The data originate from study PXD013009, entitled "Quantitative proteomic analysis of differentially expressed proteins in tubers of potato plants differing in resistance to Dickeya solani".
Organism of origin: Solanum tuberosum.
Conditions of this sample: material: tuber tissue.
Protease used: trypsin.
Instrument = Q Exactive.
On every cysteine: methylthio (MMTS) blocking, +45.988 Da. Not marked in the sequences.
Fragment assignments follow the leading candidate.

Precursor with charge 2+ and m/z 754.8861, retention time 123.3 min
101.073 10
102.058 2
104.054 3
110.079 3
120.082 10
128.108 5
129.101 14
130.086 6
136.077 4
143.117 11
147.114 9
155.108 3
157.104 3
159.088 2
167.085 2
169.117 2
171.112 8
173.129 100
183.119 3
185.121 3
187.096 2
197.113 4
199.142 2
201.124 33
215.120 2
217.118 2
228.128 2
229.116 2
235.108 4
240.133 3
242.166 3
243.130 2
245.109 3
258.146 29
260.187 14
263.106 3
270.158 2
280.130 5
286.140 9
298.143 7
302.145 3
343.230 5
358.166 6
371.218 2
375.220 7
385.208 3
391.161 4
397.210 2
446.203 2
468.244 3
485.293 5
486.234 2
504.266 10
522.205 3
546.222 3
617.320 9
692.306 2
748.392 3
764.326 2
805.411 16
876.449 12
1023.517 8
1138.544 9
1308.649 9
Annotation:
147.114  y1 +K
375.220  y3 +DI
504.266  y4 +E
748.392  y6 +MI
805.411  y7 +G
876.449  y8 +A
1023.517  y9 +F
1138.544  y10 +D
1308.649  y12 +GL
201.124  b2 +TV
258.146  b3 +G
129.101  y1-H2O
130.086  y1-NH3
240.133  b3-H2O
468.244  b5-H2O
173.129  a2
143.117  internal-GL-CO
171.112  internal-GL
229.116  internal-LD
286.140  internal-GLD
385.208  internal-VGLD
391.161  internal-DFAG
104.054  imm M
120.082  imm F
Proposed sequence: TVGLDFAGMIEDIK, probability 0.99
Elemental formula: C67H109N15O22S
Theoretical neutral mass: 1507.7592 Da
Error: -1.0 ppm
Intensity explained: 69%
Precursor neutral mass: 1507.758 Da
Residues the ladder does not order: T1-V2, M9-I10, D12-I13